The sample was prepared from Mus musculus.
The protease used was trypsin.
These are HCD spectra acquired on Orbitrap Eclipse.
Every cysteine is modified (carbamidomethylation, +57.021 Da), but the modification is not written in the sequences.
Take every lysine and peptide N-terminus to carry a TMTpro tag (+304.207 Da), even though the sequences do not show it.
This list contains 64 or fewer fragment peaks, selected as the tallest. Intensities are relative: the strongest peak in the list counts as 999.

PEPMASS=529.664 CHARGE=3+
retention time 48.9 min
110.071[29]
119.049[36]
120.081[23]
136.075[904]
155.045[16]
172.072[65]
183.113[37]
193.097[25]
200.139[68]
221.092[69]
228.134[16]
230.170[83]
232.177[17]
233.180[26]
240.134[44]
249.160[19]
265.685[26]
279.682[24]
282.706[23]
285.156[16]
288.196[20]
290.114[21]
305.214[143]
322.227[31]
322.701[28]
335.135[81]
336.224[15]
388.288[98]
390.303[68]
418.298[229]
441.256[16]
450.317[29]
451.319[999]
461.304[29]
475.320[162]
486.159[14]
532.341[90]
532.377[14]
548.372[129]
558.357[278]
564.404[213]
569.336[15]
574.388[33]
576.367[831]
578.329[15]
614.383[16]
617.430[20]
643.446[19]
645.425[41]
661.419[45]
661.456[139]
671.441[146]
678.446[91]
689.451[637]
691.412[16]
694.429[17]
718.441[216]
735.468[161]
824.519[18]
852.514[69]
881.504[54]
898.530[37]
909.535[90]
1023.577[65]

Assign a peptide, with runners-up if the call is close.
{"IGTIYGNLK": 0.99}

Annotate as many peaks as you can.
136.075 [immonium Y], 172.072 [internal GN], 193.097 [internal YG-CO], 200.139 [internal NL-CO], 221.092 [internal YG], 228.134 [internal NL], 282.706 [y2²⁺], 285.156 [internal GNL], 305.214 [cleaved tag], 335.135 [internal YGN], 390.303 [a1], 418.298 [b1], 441.256 [y5-NH3²⁺], 451.319 [y1], 475.320 [b2], 548.372 [a3], 558.357 [b3-H2O], 564.404 [y2], 576.367 [b3], 661.419 [y3-NH3], 661.456 [a4], 671.441 [b4-H2O], 678.446 [y3], 689.451 [b4], 718.441 [y4-NH3], 735.468 [y4], 824.519 [a5], 852.514 [b5], 881.504 [y5-NH3], 898.530 [y5], 909.535 [b6], 1023.577 [b7]

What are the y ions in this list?
y1, y2, y3, y4 and y5.

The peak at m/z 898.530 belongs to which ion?
The peak at m/z 898.530 is y5: the last 5 residues (YGNLK), charge 1+.

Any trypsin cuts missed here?
The peptide contains none.